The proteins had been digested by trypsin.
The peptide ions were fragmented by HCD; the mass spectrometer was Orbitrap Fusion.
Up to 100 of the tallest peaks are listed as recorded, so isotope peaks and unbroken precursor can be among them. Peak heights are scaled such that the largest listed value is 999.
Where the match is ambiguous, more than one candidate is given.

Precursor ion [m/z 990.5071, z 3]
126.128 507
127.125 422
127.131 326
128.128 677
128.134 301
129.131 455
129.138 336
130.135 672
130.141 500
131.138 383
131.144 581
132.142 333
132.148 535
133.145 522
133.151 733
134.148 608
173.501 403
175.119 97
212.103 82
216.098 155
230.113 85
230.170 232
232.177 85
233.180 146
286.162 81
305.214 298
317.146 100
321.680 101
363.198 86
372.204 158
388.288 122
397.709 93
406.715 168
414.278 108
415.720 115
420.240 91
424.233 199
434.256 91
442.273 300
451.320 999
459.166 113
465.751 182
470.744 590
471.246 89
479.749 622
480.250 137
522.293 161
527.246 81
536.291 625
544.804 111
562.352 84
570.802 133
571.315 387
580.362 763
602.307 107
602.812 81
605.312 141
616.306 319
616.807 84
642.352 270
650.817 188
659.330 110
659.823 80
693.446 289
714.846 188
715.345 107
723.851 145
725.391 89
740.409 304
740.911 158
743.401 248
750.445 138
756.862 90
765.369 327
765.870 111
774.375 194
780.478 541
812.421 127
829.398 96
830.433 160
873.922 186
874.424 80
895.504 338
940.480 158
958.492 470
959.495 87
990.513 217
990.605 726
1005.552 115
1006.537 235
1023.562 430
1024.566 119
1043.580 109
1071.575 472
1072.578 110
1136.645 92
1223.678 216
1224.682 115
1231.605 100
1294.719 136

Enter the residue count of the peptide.
Peptide length = 21 residues.

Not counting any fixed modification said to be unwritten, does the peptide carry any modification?
Yes. On the peptide: a TMTpro tag on the N-terminus, carbamidomethylation on C8 and a TMTpro tag on K21.

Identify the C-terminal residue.
Lysine, K.

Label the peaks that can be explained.
451.32 is y1, 580.36 is y2, 693.45 is y3, 780.48 is y4, 895.50 is y5, 1023.56 is y6, 1136.65 is y7, 1223.68 is y8, 1294.72 is y9, 442.27 is b1, 571.32 is b2, 286.16 is b2++, 642.35 is b3, 321.68 is b3++, 743.40 is b4, 372.20 is b4++, 830.43 is b5, 415.72 is b5++, 958.49 is b6, 479.75 is b6++, 1071.58 is b7, 536.29 is b7++, 1231.61 is b8, 616.31 is b8++, 659.82 is b9++, 723.85 is b10++, 774.38 is b11++, 873.92 is b13++, 562.35 is y2-H2O, 1005.55 is y6-H2O, 725.39 is b4-H2O, 363.20 is b4-H2O++, 812.42 is b5-H2O, 406.72 is b5-H2O++, 940.48 is b6-H2O, 470.74 is b6-H2O++, 650.82 is b9-H2O++, 714.85 is b10-H2O++, 765.37 is b11-H2O++, 829.40 is b12-H2O++, 414.28 is a1, 1043.58 is a7, 990.51 is precursor+++, 212.10 is QT-H2O internal, 216.10 is SQ internal, 230.11 is QT internal, 317.15 is TSQ internal, 305.21 is whole tag, 126.13 is reporter ion, 127.13 is reporter ion, 127.13 is reporter ion, 128.13 is reporter ion, 128.13 is reporter ion, 129.13 is reporter ion, 129.14 is reporter ion, 130.14 is reporter ion, 130.14 is reporter ion, 131.14 is reporter ion, 131.14 is reporter ion, 132.14 is reporter ion, 132.15 is reporter ion, 133.15 is reporter ion, 133.15 is reporter ion, 134.15 is reporter ion, 471.25 is b6-H2O++ iso1, 480.25 is b6++ iso1, 616.81 is b8++ iso1, 715.35 is b10-H2O++ iso1, 765.87 is b11-H2O++ iso1, 874.42 is b13++ iso1, 959.50 is b6 iso1, 1024.57 is y6 iso1, 1072.58 is b7 iso1, 1224.68 is y8 iso1

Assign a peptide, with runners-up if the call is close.
* [+304.2071]-HEATSQLC[+57.0215]SQTQASIQDSLEK[+304.2071] [firm]

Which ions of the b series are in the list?
b1, b2, b3, b4, b5, b6, b7, b8, b9, b10, b11 and b13.

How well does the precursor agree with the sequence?
Referenced to the computed m/z of 990.5092, the error is -2.1 ppm.

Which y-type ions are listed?
y1, y2, y3, y4, y5, y6, y7, y8 and y9.

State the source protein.
Spectrin repeat containing nuclear envelope protein 1 (Syne1, A0ABK0LEP2), residues 2377 to 2397.